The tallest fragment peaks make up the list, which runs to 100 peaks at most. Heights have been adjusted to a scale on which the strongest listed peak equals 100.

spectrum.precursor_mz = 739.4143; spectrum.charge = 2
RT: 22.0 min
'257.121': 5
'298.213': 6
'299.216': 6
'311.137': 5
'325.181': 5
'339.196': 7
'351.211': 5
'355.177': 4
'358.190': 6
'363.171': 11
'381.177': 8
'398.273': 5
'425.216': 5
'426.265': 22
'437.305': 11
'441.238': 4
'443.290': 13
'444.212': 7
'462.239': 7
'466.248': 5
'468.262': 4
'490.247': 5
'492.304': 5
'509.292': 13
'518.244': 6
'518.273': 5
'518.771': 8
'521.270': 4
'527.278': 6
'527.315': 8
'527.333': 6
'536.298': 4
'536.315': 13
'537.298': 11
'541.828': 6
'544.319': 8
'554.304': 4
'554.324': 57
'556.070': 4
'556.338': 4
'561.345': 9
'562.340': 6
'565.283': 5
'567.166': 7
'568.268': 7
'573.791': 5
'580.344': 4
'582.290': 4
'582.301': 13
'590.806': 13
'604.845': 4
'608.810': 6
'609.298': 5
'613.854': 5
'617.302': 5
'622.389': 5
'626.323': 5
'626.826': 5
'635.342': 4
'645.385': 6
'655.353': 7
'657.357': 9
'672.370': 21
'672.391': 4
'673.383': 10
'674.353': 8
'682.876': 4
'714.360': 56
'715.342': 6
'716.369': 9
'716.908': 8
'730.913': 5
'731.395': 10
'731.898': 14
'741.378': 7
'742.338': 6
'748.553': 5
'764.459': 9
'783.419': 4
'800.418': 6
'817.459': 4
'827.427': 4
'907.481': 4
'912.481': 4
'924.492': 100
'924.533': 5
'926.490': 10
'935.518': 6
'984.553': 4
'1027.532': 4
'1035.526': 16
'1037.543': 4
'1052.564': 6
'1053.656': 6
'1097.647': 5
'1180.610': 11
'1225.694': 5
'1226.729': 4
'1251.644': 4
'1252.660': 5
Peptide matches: {"LLAQQPLPVHQPH": 0.99}
Formula: C68H108N20O17
Precursor error: -4.1 ppm
Neutral mass: 1476.814 Da
Cleavage: one end was not made by the enzyme
Order taken from the database: P6-L7, P12-H13
Marked peaks: 381.177 y3+, 518.244 y4+, 617.302 y5+, 714.360 y6+, 924.492 y8+, 1052.564 y9+, 1180.610 y10+, 590.806 y10++, 1251.644 y11+, 626.323 y11++, 682.876 y12++, 298.213 b3+, 426.265 b4+, 554.324 b5+, 764.459 b7+, 1097.647 b10+, 1225.694 b11+, 363.171 y3-H2O+, 907.481 y8-NH3+, 1035.526 y9-NH3+, 518.273 y9-NH3++, 582.301 y10-NH3++, 674.353 y12-NH3++, 536.315 b5-H2O+, 537.298 b5-NH3+, 604.845 b11-NH3++, 398.273 a4+, 730.913 precursor-NH3++, 257.121 int. QQ, 339.196 int. QPL, 441.238 int. LAQQ, 462.239 int. PVHQ, 544.319 int. PLPVH, 626.826 y11++ isotope

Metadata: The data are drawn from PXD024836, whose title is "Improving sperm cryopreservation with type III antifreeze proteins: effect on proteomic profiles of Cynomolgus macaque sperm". The sample: organism: Macaca fascicularis; material: sperm. enzyme=trypsin. Measurements were performed with timsTOF Pro as the instrument.